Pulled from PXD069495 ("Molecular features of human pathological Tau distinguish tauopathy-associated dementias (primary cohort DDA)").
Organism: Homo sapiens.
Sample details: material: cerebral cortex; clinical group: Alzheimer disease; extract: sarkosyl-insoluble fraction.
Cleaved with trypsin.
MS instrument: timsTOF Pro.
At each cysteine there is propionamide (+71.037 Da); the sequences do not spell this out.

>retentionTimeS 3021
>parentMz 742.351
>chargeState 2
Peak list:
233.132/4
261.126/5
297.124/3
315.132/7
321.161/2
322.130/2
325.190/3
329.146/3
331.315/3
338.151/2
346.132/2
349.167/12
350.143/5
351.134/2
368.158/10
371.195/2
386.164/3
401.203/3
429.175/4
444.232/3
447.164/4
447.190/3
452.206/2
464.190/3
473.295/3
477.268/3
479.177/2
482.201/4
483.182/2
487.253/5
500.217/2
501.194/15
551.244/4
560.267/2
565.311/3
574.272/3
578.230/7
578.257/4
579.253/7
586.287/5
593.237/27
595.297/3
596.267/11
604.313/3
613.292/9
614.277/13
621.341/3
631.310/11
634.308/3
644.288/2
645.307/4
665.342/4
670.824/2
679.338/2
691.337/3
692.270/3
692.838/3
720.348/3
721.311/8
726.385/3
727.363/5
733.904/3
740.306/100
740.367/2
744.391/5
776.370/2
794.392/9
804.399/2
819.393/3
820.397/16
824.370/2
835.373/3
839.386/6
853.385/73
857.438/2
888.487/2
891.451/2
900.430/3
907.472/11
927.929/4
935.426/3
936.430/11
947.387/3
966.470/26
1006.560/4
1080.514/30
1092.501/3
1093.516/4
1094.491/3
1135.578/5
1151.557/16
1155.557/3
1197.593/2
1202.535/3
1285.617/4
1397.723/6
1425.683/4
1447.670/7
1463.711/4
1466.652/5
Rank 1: GSSTANLIFEDCR
Match confidence: confident, 99%
Close rivals: none close
Modifications: only the fixed ones; Elemental formula: C61H98N18O23S; Intensity explained: 54%; From protein: Short-chain specific acyl-CoA dehydrogenase, mitochondrial (ACADS, P16219); Protein positions: 235-247; Taxon: Homo sapiens; Order not shown by the fragments: G1-T4, C12-R13
Fragment matches:
ion	m/z
b4-H2O	315.13
y2	349.17
b5-H2O	386.16
y3-NH3	447.16
y3	464.19
b6-H2O	500.22
b6-NH3	501.19
y4	593.24
b7-H2O	613.29
b7-NH3	614.28
b7	631.31
b8-H2O	726.39
b8-NH3	727.36
y5	740.31
b8	744.39
y6-H2O	835.37
y6	853.39
b9	891.45
y7	966.47
y8	1080.51
y9	1151.56